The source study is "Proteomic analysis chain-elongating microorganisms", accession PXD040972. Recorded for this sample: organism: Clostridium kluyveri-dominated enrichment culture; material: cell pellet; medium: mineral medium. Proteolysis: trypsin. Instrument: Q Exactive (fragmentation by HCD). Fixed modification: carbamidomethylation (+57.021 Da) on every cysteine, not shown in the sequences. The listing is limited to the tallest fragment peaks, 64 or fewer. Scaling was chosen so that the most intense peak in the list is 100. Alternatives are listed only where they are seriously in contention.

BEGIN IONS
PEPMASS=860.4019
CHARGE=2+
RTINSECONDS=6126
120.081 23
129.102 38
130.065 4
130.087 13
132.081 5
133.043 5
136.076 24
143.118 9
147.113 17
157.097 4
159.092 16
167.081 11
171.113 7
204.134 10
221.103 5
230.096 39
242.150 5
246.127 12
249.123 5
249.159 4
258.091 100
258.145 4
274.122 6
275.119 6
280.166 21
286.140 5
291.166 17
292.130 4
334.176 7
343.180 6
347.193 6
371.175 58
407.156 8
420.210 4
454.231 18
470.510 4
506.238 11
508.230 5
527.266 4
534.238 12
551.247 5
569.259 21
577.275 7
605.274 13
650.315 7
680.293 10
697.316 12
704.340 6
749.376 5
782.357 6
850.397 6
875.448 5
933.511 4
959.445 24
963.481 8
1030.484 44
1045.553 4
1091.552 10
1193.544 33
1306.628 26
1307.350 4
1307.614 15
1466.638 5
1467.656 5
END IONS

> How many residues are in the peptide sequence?
A total of 15 residues.

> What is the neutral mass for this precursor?
A neutral mass of 1718.789 Da follows from (m/z − 1.00728) × 2.

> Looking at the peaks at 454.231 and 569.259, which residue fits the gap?
It works out to 115.028, which fits aspartate (D) (residue mass 115.027).

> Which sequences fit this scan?
GVPCLYAVYQDYSGK [near certain, 99%]

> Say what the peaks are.
147.11 = y1, 204.13 = y2, 291.17 = y3, 454.23 = y4, 569.26 = y5, 697.32 = y6, 959.45 = y8, 1030.48 = y9, 1193.54 = y10, 1306.63 = y11, 782.36 = y13^2+, 157.10 = b2, 527.27 = b5, 130.09 = y1-NH3, 551.25 = y5-H2O, 680.29 = y6-NH3, 129.10 = a2, 334.18 = int(YAV), 371.18 = int(PCL), 407.16 = int(YQD), 534.24 = int(PCLY), 605.27 = int(PCLYA), 704.34 = int(PCLYAV), 133.04 = imm(C(cam)), 136.08 = imm(Y)

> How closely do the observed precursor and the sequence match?
The calculated m/z comes out at 860.4060, for an error of -4.7 ppm.

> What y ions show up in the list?
y1, y2, y3, y4, y5, y6, y8, y9, y10, y11 and y13.

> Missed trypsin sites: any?
No.

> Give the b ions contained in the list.
b2 and b5.